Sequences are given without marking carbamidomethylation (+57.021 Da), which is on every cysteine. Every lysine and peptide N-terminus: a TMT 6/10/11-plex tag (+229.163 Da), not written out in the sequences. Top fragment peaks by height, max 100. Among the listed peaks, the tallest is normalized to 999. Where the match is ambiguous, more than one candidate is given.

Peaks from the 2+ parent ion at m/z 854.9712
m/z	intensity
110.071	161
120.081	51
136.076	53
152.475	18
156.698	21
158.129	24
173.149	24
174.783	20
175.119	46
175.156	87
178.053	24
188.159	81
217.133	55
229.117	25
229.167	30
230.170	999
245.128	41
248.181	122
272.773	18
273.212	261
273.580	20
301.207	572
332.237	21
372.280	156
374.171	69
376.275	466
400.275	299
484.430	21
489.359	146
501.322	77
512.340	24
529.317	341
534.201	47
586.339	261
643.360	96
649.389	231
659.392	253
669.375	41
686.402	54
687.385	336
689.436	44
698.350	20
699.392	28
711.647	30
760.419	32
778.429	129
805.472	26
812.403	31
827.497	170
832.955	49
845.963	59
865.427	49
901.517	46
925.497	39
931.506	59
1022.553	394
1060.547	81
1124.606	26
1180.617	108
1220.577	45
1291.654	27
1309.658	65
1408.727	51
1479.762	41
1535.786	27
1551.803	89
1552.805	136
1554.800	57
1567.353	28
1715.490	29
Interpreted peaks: 376.275: y1 +K, 489.359: y2 +L, 649.389: y3 +C, 778.429: y4 +E, 925.497: y5 +F, 1022.553: y6 +P, 1180.617: y8 +GT, 1309.658: y9 +E, 1408.727: y10 +V, 301.207: b1 +A, 400.275: b2 +V, 529.317: b3 +E, 586.339: b4 +G, 687.385: b5 +T, 931.506: b7 +PF, 1060.547: b8 +E, 1220.577: b9 +C, 760.419: y4-H2O, 1291.654: y9-H2O, 669.375: b5-H2O, 273.212: a1, 372.280: a2, 501.322: a3, 659.392: a5, 845.963: p-H2O^2, 217.133: PF-CO internal, 229.117: VE internal, 245.128: PF internal, 374.171: PFE internal, 534.201: PFEC internal, 120.081: imm. F, 230.170: intact tag
Proposed peptides:
1. AVEGTPFECLK (confidence 99%)
Mods: only the fixed ones
Precursor error: +0.4 ppm
Intensity explained: 75%
Cleavages seen: 10 of 10
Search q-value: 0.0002
Measured neutral mass: 1707.928 Da

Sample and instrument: Proteolysis: trypsin.